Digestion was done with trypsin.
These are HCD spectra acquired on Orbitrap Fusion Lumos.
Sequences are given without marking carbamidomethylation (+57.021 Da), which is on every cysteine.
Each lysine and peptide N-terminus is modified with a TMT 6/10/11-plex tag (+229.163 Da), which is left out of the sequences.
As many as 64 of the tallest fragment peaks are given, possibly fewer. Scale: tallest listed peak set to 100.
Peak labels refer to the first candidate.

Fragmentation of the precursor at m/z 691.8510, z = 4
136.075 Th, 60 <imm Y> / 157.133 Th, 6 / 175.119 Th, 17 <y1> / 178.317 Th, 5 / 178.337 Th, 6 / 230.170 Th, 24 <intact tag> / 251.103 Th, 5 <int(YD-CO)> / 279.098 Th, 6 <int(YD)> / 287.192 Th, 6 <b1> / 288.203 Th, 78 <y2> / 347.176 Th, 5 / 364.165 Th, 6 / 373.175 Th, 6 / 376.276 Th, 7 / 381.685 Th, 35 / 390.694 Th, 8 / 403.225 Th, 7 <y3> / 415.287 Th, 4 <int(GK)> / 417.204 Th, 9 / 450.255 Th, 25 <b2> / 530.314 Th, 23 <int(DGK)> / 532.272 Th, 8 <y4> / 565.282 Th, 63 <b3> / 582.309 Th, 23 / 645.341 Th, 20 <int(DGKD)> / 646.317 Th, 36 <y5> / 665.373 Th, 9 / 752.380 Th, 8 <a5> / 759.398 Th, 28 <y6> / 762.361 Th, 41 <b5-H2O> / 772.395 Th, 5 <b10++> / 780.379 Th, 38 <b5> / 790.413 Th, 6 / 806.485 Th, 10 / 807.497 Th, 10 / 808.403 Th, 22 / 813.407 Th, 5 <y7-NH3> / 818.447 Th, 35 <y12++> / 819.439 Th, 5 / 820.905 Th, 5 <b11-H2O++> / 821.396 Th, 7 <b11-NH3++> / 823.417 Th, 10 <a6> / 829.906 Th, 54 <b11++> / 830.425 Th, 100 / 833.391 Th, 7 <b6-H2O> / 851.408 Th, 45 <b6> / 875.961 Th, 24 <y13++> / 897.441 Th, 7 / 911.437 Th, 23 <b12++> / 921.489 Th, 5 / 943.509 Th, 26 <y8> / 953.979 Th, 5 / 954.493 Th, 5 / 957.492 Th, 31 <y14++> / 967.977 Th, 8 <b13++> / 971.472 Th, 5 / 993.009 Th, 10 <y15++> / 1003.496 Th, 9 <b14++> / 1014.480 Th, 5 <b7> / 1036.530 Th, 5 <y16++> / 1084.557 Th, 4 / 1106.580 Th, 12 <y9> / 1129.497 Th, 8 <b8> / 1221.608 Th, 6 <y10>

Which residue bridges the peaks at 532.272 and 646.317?
The step is 114.045; asparagine (N) has residue mass 114.043 and matches it.

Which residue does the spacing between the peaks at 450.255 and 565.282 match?
The gap equals 115.027 and corresponds to aspartate (D), which has a residue mass of 115.027.

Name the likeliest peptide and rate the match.
GYDQSAYDGKDYIALNEDLR - 0.99

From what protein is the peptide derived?
HLA class I histocompatibility antigen, C alpha chain (HLA-C, P10321), residues 136 to 155.